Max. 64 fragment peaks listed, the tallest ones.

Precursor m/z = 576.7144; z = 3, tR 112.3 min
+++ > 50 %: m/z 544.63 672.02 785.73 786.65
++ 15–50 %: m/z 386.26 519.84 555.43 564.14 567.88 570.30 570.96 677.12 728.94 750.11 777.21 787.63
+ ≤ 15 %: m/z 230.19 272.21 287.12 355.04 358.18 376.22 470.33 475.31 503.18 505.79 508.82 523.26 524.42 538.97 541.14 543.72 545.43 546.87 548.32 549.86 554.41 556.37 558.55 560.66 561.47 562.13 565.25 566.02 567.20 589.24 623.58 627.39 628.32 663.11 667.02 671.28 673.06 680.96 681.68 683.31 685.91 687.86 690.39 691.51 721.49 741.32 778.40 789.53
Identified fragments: b1 (287.12), a2 or y1-H2O (358.18), y1 (376.22), b2 (386.26), b5 2+ (470.33), y2 (475.31), b6 2+ (519.84), b7 2+ (570.30), y3 (589.24), y7 2+ (623.58), b8 2+ (627.39), y8 2+ (672.02), b9 2+ (677.12), y4 (690.39), y4 M+1 (691.51), y9 2+ (721.49), y5 (789.53)
Peptide call: [+229.1629]-GVPVK[+229.1629]VTNVK[+229.1629] (confidence 0.99)
Mods: a TMT 6/10/11-plex tag on the N-terminus, a TMT 6/10/11-plex tag on K5 and a TMT 6/10/11-plex tag on K10; Calculated mass: 1727.1278 Da; Mass error: -3.7 ppm; Share of listed intensity explained: 25%; Bonds covered: 8 of 9; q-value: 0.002; Source protein: Argininosuccinate synthase (Ass1, P09034); Protein positions: 230-239; Observed mass: 1727.121 Da; Stretches of unproven order: V4-K5

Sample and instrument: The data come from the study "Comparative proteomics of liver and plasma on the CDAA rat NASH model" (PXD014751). Source species: Rattus norvegicus. Recorded for this sample: strain: Han Wistar (RjHan:WI); time: 12 weeks on diet; diet: CDAA and CSAA animals mixed in one TMT plex. Proteolytic enzyme: trypsin. Acquisition details: instrument Orbitrap Fusion Lumos, fragmentation CID. Fragment masses are of low resolution, good to about 0.5 m/z.